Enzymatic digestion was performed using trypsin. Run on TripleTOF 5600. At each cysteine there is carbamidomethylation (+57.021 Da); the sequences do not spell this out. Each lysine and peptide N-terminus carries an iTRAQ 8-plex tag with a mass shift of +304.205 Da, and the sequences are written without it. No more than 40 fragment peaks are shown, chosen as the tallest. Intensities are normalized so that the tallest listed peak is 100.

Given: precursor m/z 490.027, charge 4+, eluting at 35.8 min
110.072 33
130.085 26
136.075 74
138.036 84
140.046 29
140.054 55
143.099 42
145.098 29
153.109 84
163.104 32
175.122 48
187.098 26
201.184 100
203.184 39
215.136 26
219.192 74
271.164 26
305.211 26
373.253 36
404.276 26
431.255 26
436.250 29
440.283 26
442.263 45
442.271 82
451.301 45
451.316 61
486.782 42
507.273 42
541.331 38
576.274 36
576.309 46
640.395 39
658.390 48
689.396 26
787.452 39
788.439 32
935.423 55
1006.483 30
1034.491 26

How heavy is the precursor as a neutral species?
Subtract 1.00728 from the m/z and multiply the result by 4: 1956.079 Da.

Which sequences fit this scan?
HVVFGQVVEGLDVVR 99%

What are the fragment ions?
442.271 b1+, 175.122 y1+, 658.390 y6+, 486.782 b6++, 640.395 b3+, 787.452 b4+, 541.331 b2+, 373.253 y3+, 110.072 immonium H, 305.211 intact tag, 271.164 b2++

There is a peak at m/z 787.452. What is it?
The peak at m/z 787.452 is assigned to b4+, which represents the first 4 residues (HVVF), charge 1+.